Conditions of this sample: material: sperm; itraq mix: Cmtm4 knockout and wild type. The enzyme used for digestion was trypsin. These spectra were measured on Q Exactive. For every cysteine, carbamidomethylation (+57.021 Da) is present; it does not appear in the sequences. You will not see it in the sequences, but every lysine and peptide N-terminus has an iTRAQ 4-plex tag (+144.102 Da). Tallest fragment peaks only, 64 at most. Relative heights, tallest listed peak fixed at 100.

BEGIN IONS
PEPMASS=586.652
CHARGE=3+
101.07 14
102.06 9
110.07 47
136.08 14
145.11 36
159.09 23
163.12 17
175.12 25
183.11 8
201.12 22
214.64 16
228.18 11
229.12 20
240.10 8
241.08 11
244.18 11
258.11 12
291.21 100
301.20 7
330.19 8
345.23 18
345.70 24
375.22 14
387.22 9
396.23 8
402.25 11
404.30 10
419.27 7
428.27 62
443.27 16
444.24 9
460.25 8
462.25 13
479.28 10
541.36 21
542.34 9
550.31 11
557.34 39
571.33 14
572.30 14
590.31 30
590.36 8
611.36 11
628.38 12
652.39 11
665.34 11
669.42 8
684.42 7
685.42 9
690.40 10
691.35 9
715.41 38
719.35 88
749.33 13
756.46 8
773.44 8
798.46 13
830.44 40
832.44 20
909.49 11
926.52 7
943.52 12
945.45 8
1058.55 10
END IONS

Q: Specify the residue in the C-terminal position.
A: Residue: lysine (K).

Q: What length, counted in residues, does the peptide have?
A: Length: 12 residues.

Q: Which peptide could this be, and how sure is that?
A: VMSQEIQEQLHK
Conf.: 99%

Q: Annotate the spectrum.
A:
291.21: y1
428.27: y2
214.64: y2^2+
541.36: y3
669.42: y4
798.46: y5
926.52: y6
244.18: b1
375.22: b2
462.25: b3
590.31: b4
719.35: b5
832.44: b6
652.39: y4-17
909.49: y6-17
444.24: b3-18
572.30: b4-18
240.10: int. QE-18
258.11: int. QE
101.07: imm(Q)
102.06: imm(E)
110.07: imm(H)
145.11: cleaved tag